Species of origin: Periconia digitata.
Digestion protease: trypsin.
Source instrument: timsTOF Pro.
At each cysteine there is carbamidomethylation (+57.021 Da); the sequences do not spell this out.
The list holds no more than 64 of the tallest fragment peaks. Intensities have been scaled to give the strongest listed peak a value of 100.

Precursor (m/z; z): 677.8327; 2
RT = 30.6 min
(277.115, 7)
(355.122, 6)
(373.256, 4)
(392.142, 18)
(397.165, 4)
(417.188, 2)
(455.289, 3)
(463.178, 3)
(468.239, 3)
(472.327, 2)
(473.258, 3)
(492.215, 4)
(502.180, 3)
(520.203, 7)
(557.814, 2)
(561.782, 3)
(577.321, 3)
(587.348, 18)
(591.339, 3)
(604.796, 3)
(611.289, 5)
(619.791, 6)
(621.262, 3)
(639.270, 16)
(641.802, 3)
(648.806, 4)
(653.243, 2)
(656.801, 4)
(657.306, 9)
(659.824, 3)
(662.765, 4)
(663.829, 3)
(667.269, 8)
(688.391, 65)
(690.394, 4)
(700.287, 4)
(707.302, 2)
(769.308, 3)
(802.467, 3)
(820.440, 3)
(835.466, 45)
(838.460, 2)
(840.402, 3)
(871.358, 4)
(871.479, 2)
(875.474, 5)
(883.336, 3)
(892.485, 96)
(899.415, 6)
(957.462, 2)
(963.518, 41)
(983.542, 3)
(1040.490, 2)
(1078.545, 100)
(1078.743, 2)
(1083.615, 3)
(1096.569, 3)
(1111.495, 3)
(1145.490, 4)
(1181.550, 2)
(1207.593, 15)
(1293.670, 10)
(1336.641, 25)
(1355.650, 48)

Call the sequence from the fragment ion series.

For the precursor at m/z 677.8327 in charge state 2+, the neutral mass is 1353.651 Da.

y ions: C-terminus first, starting mass water plus a proton (19.018):
y ion 373.256: +354.238 = residues left unassigned
y ion 472.327: +99.071 = V
y ion 587.348: +115.021 = D
y ion 688.391: +101.043 = T
y ion 835.466: +147.075 = F
y ion 892.485: +57.019 = G
y ion 963.518: +71.033 = A
y ion 1078.545: +115.027 = D
y ion 1207.593: +129.048 = E
MH+ exceeds the last y ion by 147.07, corresponding to F

b fragments, read from the N-terminus, starting with one proton (1.007):
b2 277.115: +276.108 = a gap that may be E + F (this step gives no order)
b3 392.142: +115.027 = D
b4 463.178: +71.036 = A
b5 520.203: +57.025 = G
b6 667.269: +147.066 = F
b8 883.336: +216.067 = a gap that may be D + T, or E + S (this step gives no order)

That gives FEDAGFTDV[354.238 Da]; these steps do not settle the rest.

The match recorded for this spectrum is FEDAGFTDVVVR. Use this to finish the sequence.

354.238 Da is VVR, whose residues add up to 354.238.
Total: 1353.656 Da calculated, 1353.651 Da from the precursor.

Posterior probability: 99%
Ions assigned:
b2	277.12
y3	373.26
b3	392.14
y4-NH3	455.29
b4	463.18
y4	472.33
y9-H2O++	473.26
b5	520.20
y5	587.35
a6	639.27
b6	667.27
y6	688.39
y7	835.47
y8-NH3	875.47
b8	883.34
y8	892.49
y9	963.52
y10	1078.55
y11	1207.59